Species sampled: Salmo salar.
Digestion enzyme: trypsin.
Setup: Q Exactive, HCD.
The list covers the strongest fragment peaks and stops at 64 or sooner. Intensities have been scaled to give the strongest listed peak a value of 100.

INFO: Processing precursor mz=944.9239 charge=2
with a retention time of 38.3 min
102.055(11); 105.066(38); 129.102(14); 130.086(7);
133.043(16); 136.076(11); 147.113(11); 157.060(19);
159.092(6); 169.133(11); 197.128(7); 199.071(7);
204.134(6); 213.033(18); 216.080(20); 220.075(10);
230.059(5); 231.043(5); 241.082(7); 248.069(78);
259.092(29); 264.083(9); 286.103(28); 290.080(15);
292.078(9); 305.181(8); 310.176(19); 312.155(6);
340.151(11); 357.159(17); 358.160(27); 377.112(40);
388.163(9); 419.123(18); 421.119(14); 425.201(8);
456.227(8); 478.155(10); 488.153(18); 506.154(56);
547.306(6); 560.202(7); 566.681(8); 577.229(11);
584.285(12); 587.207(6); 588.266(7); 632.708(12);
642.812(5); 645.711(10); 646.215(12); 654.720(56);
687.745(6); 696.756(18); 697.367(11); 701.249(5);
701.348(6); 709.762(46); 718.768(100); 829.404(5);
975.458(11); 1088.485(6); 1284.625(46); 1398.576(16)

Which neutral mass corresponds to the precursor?
It comes to 1887.833 Da, via (m/z − 1.00728) × 2.

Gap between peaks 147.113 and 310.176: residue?
Gap of 163.063 observed, consistent with residue mass 163.063 for tyrosine (Y).

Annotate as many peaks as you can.
E immonium 102.055, y1-H2O 129.102, y1-NH3 130.086, C(cam) immonium 133.043, Y immonium 136.076, y1 147.113, a2 220.075, b2-H2O 230.059, b2 248.069, y2 310.176, internal EEV-H2O 340.151, internal PVC[Carbamidomethyl] 357.159, internal EEV 358.160, b3 377.112, internal C[Carbamidomethyl]VQ 388.163, internal C[Carbamidomethyl]EE 419.123, y3 425.201, y7-NH3(2+) 456.227, b4 506.154, internal PVC[Carbamidomethyl]VQ 584.285, b5-H2O 587.207, y4 588.266, y10(2+) 642.812, internal PVC[Carbamidomethyl]VQL 697.367, y5 701.348, y6 829.404, y10 1284.625

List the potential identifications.
SC[Carbamidomethyl]EEVPVC[Carbamidomethyl]VQLYDYK (99%)

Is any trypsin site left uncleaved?
None were missed.